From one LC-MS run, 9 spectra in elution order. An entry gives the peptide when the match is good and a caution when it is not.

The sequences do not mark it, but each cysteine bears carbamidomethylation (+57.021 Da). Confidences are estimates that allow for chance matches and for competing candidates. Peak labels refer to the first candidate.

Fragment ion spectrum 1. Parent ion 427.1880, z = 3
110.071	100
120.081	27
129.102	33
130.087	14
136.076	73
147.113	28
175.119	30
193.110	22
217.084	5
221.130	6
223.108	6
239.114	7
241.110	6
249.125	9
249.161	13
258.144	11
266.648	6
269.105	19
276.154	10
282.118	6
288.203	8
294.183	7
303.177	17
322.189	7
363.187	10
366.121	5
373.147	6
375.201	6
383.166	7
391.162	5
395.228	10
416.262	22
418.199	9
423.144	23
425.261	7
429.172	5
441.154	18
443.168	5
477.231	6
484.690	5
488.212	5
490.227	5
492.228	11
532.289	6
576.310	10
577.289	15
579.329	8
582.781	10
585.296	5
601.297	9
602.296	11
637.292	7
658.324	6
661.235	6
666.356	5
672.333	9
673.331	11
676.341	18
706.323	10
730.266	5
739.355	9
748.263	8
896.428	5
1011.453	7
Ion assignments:
147.113  y1 +K
294.183  y2 +F
395.228  y3 +T
532.289  y4 +H
266.648  y4++
676.341  y6 +GS
896.428  y8 +GY
1011.453  y9 +N(deam)
269.105  b2 +HM
441.154  b4 +N(deam)G
661.235  b6 +YG
748.263  b7 +S
443.168  b8++ +H
129.102  y1-H2O
130.087  y1-NH3
602.296  y5-NH3
658.324  y6-H2O
366.121  b3-H2O
423.144  b4-H2O
730.266  b7-H2O
484.690  b9-H2O++
241.110  a2
221.130  internal-TF-CO
239.114  internal-HT
249.125  internal-TF
282.118  internal-GSH
383.166  internal-GSHT
110.071  imm H
120.081  imm F
136.076  imm Y
Peptide call: HMN(deam)GYGSHTFK (confidence 99%)
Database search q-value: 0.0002 | Protein match: Catalase (CAT, P00432) | Residues: 211-221 | Protein's organism: Bos taurus | Observed mass: 1278.542 Da

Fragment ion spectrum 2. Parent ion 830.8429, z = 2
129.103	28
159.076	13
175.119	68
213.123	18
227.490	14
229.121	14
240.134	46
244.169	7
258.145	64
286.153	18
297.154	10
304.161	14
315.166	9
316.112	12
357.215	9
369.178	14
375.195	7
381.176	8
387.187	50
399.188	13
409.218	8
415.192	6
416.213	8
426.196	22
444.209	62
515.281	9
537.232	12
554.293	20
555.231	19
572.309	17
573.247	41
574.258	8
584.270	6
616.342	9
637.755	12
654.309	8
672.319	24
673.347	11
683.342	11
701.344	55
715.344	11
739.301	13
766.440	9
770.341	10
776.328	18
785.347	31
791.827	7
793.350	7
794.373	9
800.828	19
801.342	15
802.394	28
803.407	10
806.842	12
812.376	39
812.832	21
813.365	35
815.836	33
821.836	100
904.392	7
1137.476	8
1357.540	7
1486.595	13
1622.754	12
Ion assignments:
175.119  y1 +R
304.161  y2 +E
793.350  y6
637.755  y10++
159.076  b2 +SA
258.145  b3 +V
387.187  b4 +E
515.281  b5 +K
572.309  b6 +G
739.301  b7 +E(ca)
1357.540  b12
286.153  y2-H2O
415.192  y3-H2O
776.328  y6-NH3
904.392  y7-H2O
240.134  b3-H2O
369.178  b4-H2O
554.293  b6-H2O
821.836  prec-H2O++
297.154  internal-EKG-H2O
315.166  internal-EKG
357.215  internal-VEK
Peptide call: SAVEKGEELSCEER and a calcium ion in place of two protons (+37.947 Da), position not fixed by the fragments (confidence 90%)
Protein match: 14-3-3 protein sigma (SFN, Q0VC36) | Residues: 28-41 | Protein's organism: Bos taurus | Observed mass: 1659.671 Da

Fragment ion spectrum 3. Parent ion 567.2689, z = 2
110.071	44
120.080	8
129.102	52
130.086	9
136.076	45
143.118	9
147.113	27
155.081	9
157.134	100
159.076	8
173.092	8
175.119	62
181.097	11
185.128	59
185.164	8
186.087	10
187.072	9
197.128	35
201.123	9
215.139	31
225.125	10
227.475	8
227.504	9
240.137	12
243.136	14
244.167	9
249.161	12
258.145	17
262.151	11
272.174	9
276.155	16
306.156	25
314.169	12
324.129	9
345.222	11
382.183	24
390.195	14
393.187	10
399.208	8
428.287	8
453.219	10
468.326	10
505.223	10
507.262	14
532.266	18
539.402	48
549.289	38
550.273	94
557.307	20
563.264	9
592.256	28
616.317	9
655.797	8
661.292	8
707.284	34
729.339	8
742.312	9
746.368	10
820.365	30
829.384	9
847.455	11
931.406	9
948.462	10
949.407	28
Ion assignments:
147.113  y1 +K
276.155  y2 +E
390.195  y3 +N
505.223  y4 +N(deam)
592.256  y5 +S
707.284  y6 +D
820.365  y7 +L
949.407  y8 +E
185.128  b2 +AL
314.169  b3 +E
129.102  y1-H2O
130.086  y1-NH3
258.145  y2-H2O
931.406  y8-H2O
157.134  a2
Peptide call: ALELDSN(deam)NEK (confidence 85%); alternatively ALELDSNN(deam)EK (confidence 10%)
Protein match: Peptidyl-prolyl cis-trans isomerase FKBP4 (FKBP4, Q9TRY0) | Residues: 345-354 | Protein's organism: Bos taurus | Observed mass: 1132.523 Da

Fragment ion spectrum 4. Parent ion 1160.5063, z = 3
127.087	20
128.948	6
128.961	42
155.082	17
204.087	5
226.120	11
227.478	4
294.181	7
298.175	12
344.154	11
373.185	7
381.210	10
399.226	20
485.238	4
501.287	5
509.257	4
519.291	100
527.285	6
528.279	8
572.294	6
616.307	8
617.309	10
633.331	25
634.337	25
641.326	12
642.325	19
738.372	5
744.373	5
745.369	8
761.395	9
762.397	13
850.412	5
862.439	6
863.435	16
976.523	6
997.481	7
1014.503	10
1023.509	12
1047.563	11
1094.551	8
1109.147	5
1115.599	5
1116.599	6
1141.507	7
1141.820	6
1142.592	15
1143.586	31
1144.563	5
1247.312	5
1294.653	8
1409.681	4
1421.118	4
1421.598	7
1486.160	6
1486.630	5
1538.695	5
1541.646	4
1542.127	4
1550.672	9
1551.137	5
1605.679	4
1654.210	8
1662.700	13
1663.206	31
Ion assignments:
485.238  y4
1023.509  y9
1094.551  y10 +A
1294.653  y12 +AE
1409.681  y13 +D
1538.695  y14 +E
1421.118  y25++
1662.700  y29++
155.082  b2 +GP
1541.646  y27-NH3++
1605.679  y28-NH3++
1654.210  y29-NH3++
127.087  a2
1663.206  y29++ isotope
Peptide call: GPPQEEEEEEEEEEAAKEDAEAPGLRDHESL picked at isotope +1 (confidence 85%)
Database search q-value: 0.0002 | Protein match: Hepatoma-derived growth factor (HDGF, Q9XSK7) | Residues: 209-239 | Protein's organism: Bos taurus | Observed mass: 3478.497 Da (M+1 peak)

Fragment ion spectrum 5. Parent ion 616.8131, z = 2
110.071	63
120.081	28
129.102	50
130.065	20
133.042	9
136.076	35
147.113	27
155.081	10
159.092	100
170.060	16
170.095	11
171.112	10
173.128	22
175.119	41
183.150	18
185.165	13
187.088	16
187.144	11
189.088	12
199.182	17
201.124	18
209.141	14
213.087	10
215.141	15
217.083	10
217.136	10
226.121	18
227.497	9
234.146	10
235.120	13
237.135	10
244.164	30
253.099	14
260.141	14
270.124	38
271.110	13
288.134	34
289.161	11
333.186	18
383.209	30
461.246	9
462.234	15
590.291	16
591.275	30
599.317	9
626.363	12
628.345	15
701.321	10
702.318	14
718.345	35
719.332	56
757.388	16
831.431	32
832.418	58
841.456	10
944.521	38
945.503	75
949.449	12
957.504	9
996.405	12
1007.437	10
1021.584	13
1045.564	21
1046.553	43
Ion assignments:
175.119  y1 +R
333.186  y3 +GT
462.234  y4 +Q(deam)
591.275  y5 +E
719.332  y6 +Q
832.418  y7 +L
945.503  y8 +L
1046.553  y9 +T
288.134  b2 +WT
701.321  y6-H2O
702.318  y6-NH3
270.124  b2-H2O
383.209  b3-H2O
260.141  a2
187.144  internal-TL-CO
215.141  internal-TL
159.092  imm W
Peptide call: WTLLQEQ(deam)GTR (confidence 65%); alternatively WTLLQ(deam)EQGTR (confidence 30%)
Observed mass: 1231.612 Da

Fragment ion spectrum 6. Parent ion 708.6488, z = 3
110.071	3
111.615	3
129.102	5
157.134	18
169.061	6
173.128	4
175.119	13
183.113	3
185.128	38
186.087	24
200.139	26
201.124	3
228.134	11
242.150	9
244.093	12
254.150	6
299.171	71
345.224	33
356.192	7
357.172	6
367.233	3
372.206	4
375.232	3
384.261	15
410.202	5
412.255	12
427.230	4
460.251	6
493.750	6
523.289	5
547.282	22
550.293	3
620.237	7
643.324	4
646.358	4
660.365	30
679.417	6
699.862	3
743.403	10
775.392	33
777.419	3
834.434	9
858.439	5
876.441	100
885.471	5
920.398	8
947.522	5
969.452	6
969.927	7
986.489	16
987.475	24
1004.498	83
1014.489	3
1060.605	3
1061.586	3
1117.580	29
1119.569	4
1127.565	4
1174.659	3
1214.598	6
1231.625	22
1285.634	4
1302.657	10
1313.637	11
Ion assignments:
175.119  y1 +R
375.232  y3 +LS
646.358  y6 +GVD
743.403  y7 +P
372.206  y7++
885.471  y9 +AA
920.398  y18++
969.927  y19++ +V
186.087  b2 +GQ
169.061  b2-NH3
Peptide call: GQVGGDVNVEMDAAPGVDLSR plus a calcium ion in place of two protons (+37.947 Da), site not determined (confidence 40%)
Observed mass: 2122.925 Da

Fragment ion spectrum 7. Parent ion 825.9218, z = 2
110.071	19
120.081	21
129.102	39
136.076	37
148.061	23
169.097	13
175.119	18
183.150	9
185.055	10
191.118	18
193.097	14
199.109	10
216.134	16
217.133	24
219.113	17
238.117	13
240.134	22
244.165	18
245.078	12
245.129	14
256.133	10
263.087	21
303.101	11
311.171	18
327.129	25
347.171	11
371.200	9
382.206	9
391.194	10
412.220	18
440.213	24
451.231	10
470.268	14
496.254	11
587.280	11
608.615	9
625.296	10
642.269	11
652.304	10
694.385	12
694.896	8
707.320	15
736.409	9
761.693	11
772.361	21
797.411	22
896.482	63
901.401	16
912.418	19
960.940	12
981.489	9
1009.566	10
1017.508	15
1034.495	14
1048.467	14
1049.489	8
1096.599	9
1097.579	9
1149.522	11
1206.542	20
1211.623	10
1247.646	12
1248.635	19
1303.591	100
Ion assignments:
371.200  y3 +HSK
587.280  y5 +DT
896.482  y8 +PLV
1009.566  y9 +L
1096.599  y10 +S
1211.623  y11 +D
327.129  b3 +ET(-h2o)N
440.213  b4 +L
642.269  b6 +DS
129.102  y1-H2O
216.134  y2-H2O
412.220  a4
110.071  imm H
Peptide call: ET(-h2o)NLDSLPLVDTHSK (confidence 45%); alternatively E(-h2o)TNLDSLPLVDTHSK (confidence 25%); alternatively ETNLD(-h2o)SLPLVDTHSK (confidence 15%)
Protein match: Vimentin (VIM, P48616) | Residues: 425-439 | Protein's organism: Bos taurus | Observed mass: 1649.829 Da

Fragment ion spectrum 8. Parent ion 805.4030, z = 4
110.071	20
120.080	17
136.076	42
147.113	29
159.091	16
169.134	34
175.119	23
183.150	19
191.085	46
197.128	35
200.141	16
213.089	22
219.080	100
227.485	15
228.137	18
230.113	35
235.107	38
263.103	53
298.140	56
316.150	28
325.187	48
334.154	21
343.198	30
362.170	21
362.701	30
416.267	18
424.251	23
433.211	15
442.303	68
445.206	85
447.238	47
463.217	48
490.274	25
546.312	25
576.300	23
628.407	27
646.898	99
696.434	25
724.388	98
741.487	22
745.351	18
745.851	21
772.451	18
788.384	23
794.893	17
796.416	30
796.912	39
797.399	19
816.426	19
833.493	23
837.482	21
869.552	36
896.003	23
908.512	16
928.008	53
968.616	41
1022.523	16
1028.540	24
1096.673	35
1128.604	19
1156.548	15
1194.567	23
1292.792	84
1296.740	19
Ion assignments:
175.119  y1 +R
490.274  y4 +AIM
724.388  y6 +PH
362.701  y6++
837.482  y7 +L
908.512  y8 +A
1128.604  y10 +GY
745.351  b15++
794.893  b16++ +V
110.071  imm H
136.076  imm Y
745.851  b15++ isotope
Peptide call: TTGIVLDSGDGVTHNVPIYEGYALPHAIMR and a sodium ion in place of a proton (+21.982 Da), position not fixed by the fragments (confidence 40%)
Observed mass: 3217.583 Da

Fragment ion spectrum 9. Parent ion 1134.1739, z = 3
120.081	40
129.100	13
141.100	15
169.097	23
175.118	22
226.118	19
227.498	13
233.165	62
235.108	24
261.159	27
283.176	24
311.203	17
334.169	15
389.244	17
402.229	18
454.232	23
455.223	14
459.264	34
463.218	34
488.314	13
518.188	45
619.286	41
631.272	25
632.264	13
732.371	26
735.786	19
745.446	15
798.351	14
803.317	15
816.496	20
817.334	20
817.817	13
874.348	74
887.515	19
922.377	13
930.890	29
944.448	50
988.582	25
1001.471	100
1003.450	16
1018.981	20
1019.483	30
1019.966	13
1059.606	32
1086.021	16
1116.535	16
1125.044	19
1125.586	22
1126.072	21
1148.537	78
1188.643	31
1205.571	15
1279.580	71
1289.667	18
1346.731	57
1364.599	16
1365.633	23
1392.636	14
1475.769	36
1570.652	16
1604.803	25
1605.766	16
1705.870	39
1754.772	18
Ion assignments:
402.229  y4
619.286  y6 +CG
732.371  y7 +I
944.448  y9 +PD
1001.471  y10 +G
1148.537  y11 +F
1279.580  y12 +M
261.159  b2 +LF
233.165  a2
226.118  internal-PAG
454.232  internal-PAGLD
120.081  imm F
Peptide call: LFPAGLDQTDM(ox)HGDSEYNIMFGPDICGPGTK picked at isotope +1 (confidence 75%); alternatively LFPAGLDQTDM(ox)HGDSEYN(deam)IMFGPDICGPGTK (confidence 5%)
Protein match: Calreticulin (CALR, P52193) | Residues: 112-142 | Protein's organism: Bos taurus | Observed mass: 3399.500 Da (M+1 peak)

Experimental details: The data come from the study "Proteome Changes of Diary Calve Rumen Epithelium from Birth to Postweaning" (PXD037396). The sample was prepared from Bos taurus. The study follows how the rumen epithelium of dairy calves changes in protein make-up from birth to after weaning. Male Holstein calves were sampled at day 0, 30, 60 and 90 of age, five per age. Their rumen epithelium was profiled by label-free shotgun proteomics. Experimental condition: strain: Holstein; material: rumen epithelium. Enzyme: trypsin. Fragment spectra were generated by HCD and measured on Q Exactive HF.